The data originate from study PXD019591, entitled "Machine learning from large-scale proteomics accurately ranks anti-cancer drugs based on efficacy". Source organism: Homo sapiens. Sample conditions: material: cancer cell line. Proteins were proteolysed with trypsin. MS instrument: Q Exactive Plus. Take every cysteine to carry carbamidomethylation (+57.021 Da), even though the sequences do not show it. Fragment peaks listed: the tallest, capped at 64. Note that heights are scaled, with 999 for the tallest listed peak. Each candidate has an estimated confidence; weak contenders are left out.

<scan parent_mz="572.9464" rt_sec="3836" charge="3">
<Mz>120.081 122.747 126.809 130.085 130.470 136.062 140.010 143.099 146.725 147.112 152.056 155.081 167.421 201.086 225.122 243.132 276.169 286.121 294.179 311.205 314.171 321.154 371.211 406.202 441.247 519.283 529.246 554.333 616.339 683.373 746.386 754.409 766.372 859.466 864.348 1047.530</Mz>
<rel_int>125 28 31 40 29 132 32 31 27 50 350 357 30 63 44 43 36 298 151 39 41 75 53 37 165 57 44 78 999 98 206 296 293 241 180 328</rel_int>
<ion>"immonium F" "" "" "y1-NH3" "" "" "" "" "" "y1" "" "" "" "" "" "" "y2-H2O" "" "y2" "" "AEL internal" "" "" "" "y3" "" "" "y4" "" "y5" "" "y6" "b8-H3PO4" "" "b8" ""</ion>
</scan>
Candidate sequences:
1) AGS(ph)LKDPDVAELFFK | 0.99
Modifications: phosphorylation on S3
Elemental formula: C76H118N17O26P
Mass error: +0.1 ppm
Share of listed intensity explained: 30%
Bond coverage: 7 of 14
Protein: Serine/threonine-protein kinase TAO2 (TAOK2, Q9UL54)
Position in protein: 7-21
Species: Homo sapiens
Order not shown by the fragments: A1-D8